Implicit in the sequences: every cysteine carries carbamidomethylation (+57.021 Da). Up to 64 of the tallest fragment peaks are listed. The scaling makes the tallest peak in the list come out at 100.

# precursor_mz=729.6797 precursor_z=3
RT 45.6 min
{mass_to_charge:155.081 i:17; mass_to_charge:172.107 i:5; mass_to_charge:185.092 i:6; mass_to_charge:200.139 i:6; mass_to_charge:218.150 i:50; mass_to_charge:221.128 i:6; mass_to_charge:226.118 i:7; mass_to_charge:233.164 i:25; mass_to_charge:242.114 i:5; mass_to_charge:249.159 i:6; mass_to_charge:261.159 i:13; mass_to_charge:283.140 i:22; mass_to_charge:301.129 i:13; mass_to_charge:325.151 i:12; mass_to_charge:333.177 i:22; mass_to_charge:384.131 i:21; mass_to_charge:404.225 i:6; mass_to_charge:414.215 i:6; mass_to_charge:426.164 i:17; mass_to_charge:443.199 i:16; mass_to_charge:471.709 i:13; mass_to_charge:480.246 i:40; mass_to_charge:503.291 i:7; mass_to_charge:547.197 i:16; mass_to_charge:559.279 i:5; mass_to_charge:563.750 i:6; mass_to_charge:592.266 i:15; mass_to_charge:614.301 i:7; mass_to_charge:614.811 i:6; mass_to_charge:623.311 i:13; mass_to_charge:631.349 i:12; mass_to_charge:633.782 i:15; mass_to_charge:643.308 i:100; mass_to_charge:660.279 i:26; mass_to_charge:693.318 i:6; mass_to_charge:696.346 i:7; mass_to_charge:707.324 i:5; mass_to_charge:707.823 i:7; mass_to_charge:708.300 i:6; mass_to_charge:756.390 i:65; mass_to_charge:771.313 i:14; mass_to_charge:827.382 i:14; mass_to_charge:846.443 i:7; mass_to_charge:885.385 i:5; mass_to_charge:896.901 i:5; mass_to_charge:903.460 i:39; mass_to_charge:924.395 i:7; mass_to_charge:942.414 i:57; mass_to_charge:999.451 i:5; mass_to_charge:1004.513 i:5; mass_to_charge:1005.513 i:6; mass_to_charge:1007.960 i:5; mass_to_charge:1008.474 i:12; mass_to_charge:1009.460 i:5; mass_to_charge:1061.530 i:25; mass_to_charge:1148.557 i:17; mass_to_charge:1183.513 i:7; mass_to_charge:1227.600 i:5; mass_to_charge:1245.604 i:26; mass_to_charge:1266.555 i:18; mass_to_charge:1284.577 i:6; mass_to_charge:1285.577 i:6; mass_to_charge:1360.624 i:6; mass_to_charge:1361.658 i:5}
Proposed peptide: GPQLYHMDPSGTFIYFDAK (prob. 99%)
Elemental formula: C102H143N23O29S
Monoisotopic mass: 2186.0143 Da
Error: +1.4 ppm
Share of listed intensity explained: 82%
Backbone bonds with an ion: 14 of 18
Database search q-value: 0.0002
Neutral mass: 2186.017 Da
Fragment matches: b2 = 155.081, internal PS = 185.092, y2-18 = 200.139, y2 = 218.150, internal PQ = 226.118, internal FI-28 = 233.164, internal PSG = 242.114, internal FI = 261.159, b3 = 283.140, internal YH = 301.129, y3 = 333.177, internal HMD = 384.131, internal LYH = 414.215, internal YFD = 426.164, b8^2+ = 471.709, y4 = 480.246, internal YHMD = 547.197, b10^2+ = 563.750, b11^2+ = 592.266, y11-18^2+ = 614.301, y11^2+ = 623.311, b12-18^2+ = 633.782, y5 = 643.308, b6 = 696.346, b13-18^2+ = 707.324, b13-18^2+ iso1 = 707.823, y6 = 756.390, b7 = 827.382, y7 = 903.460, b8-18 = 924.395, b8 = 942.414, y8 = 1004.513, y8 iso1 = 1005.513, y17-18^2+ = 1007.960, y17-17^2+ = 1008.474, y9 = 1061.530, y10 = 1148.557, b11 = 1183.513, y11-18 = 1227.600, y11 = 1245.604, b12-18 = 1266.555, b12 = 1284.577, b12 iso1 = 1285.577

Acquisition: Digestion of the proteins employed trypsin. The spectra were recorded on Q Exactive Plus.